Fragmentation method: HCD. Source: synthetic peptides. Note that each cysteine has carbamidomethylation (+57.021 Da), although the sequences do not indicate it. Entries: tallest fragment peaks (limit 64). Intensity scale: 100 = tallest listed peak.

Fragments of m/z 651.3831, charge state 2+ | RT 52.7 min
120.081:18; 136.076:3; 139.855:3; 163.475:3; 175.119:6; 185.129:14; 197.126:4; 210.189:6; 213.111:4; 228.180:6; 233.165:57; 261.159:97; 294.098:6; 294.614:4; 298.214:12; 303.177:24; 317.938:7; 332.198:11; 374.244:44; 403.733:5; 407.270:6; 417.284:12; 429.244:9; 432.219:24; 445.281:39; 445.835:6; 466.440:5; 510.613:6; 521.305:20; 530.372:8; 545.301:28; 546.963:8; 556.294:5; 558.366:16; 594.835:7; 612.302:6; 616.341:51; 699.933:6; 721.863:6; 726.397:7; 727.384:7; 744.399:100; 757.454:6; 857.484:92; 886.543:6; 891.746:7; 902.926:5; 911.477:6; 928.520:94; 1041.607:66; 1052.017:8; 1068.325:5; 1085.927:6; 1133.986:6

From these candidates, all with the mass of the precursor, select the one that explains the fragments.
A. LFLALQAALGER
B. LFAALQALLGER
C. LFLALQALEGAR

C, that is, LFLALQALEGAR.

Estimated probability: 99%
Fragment matches: 120.081 (F immonium), 175.119 (y1), 185.129 (int(LA)), 233.165 (a2), 261.159 (b2), 298.214 (int(LAL)), 303.177 (y3), 332.198 (int(FLA)), 374.244 (b3), 417.284 (a4), 429.244 (y8^2), 432.219 (y4), 445.281 (b4), 521.305 (y10^2), 530.372 (a5), 545.301 (y5), 558.366 (b5), 594.835 (y11^2), 616.341 (y6), 744.399 (y7), 757.454 (b7), 857.484 (y8), 928.520 (y9), 1041.607 (y10)